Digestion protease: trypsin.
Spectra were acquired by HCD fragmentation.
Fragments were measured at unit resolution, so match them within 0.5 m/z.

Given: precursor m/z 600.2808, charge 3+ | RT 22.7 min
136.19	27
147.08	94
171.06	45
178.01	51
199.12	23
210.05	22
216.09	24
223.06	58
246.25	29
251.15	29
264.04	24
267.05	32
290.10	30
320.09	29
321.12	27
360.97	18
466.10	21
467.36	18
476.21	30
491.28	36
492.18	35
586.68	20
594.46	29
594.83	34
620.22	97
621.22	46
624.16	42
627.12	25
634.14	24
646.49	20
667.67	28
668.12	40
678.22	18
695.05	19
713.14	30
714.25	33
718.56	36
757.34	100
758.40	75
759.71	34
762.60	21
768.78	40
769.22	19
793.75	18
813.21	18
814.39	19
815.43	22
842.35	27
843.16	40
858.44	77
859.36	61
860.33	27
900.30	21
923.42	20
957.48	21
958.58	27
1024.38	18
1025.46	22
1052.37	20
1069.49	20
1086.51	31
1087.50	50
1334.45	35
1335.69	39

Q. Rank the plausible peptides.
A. KSSYSC[Carbamidomethyl]EVTHEGSTVK
Certainty: confident

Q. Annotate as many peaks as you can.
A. 147.08 y1, 491.28 y5, 620.22 y6, 757.34 y7, 858.44 y8, 957.48 y9, 320.09 y9 3+, 1086.51 y10, 624.16 y11 2+, 667.67 y12 2+, 216.09 b2, 466.10 b4, 713.14 b6, 842.35 b7, 1069.49 y10-NH3, 199.12 b2-NH3, 1024.38 b9-H2O, 246.25 y2 or y5 2+, 594.46 precursor-H2O 3+, 136.19 Y immonium, 621.22 y6 isotope

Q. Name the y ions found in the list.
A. y1, y5, y6, y7, y8, y9, y10, y11 and y12.

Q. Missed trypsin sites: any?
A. Missed cleavage count: 1; located after K1.

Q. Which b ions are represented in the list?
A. b2, b4, b6 and b7.

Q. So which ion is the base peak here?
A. The signal at m/z 757.34 is annotated y7: the last 7 residues (HEGSTVK), charge 1+.